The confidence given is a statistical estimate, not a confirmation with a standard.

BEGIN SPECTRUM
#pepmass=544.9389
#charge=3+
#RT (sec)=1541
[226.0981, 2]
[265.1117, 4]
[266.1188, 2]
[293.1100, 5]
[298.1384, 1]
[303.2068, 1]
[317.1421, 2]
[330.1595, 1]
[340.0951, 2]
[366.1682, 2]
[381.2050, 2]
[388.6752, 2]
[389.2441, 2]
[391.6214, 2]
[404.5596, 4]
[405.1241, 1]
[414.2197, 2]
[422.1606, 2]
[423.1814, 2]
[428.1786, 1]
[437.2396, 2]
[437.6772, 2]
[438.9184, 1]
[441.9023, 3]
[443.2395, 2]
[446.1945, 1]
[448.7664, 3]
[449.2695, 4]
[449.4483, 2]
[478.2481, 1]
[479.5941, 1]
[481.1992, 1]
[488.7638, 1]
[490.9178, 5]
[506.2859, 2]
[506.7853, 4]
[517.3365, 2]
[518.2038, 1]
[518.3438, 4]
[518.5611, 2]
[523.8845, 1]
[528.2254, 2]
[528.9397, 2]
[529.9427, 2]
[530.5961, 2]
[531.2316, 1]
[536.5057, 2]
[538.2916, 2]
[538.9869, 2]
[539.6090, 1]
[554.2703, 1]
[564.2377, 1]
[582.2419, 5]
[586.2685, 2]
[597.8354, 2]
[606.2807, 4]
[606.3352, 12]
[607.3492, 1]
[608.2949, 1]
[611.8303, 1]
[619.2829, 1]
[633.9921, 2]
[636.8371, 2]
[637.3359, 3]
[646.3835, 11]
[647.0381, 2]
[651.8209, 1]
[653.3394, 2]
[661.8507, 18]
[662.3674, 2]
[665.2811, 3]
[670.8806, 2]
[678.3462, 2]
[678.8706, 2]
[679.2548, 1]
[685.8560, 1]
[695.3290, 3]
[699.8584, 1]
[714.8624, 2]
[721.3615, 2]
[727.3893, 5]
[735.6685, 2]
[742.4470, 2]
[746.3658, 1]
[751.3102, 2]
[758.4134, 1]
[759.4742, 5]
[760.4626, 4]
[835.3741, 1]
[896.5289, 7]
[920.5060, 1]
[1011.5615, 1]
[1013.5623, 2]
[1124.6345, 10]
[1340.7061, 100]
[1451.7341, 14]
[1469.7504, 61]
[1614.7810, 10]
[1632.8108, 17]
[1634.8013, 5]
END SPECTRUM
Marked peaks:
303.2068	y2 +KR
517.3365	y4 +TL
646.3835	y5 +E
759.4742	y6 +L
896.5289	y7 +H
448.7664	y7(2+)
1011.5615	y8 +D
506.2859	y8(2+)
1124.6345	y9 +L
606.3352	y10(2+) +S
404.5596	y10(3+)
1340.7061	y11 +E
1469.7504	y12 +E
293.1100	b2 +YE
422.1606	b3 +E
437.6772	b7(2+)
742.4470	y6-NH3
597.8354	y10-NH3(2+)
661.8507	y11-H2O(2+)
1451.7341	y12-H2O
265.1117	a2
1632.8108	precursor
Call: YEESLDHLETLKR
Reliability: 0.99
Close rivals: none found
Modifications: none | Monoisotopic mass: 1631.8155 Da | Precursor error: -12.6 ppm | Protein's organism: Homo sapiens | Cleavage: one end was not made by the enzyme | Stretches of unproven order: T10-L11, K12-R13

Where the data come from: Digestion enzyme: trypsin.